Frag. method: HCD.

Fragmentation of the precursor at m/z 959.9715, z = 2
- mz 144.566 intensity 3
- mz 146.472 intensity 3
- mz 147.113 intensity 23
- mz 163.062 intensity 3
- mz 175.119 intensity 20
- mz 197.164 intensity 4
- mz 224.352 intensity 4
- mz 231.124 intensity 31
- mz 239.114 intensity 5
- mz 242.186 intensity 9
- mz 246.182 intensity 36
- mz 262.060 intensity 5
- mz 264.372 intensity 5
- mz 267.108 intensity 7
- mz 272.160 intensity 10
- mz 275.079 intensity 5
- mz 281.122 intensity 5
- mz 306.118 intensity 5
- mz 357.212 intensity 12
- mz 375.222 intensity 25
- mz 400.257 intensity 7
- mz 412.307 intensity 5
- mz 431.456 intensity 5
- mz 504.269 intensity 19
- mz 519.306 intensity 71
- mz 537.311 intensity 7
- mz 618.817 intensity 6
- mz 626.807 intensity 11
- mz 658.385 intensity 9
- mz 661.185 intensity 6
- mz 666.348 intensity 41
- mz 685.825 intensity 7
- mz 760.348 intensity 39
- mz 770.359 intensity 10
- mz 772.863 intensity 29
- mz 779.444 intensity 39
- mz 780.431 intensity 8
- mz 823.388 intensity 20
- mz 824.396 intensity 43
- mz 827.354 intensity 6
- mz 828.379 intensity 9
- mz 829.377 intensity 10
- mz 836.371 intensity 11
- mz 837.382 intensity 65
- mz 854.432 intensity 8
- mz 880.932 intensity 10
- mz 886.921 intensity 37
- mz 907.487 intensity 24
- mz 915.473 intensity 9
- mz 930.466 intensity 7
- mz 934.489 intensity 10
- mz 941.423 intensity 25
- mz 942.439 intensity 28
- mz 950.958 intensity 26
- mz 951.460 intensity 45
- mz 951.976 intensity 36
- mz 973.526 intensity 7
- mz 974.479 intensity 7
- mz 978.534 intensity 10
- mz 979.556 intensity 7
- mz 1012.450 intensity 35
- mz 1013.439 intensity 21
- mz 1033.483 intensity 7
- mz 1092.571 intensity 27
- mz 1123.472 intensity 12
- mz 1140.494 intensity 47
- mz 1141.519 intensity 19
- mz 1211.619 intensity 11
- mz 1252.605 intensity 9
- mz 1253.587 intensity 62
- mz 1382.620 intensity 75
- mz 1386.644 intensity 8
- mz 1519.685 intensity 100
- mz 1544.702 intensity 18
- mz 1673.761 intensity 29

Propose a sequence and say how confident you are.
TGIKHELQANC(cam)YEEVK, 99%

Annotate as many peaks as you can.
mz,ion
1519.685,y12
1382.620,y11
519.306,b5-H2O
837.382,b14++
1253.587,y10
1140.494,y9
951.460,precursor-NH3++
824.396,y13++
666.348,b6
779.444,b7
760.348,y12++
886.921,b15++
246.182,y2
1012.450,y8
1673.761,b14
772.863,b13++
1092.571,b10
950.958,precursor-H2O++
375.222,y3
907.487,b8
147.113,y1
504.269,y4
1544.702,b13
1123.472,y9-NH3
357.212,y3-H2O
626.807,b11++
978.534,b9
272.160,b3
880.932,y14++
828.379,b14-H2O++
242.186,internal-IK
1252.605,b11
537.311,b5
267.108,internal-HE
400.257,b4
827.354,y6
275.079,internal-NC(cam)
239.114,internal-HE-CO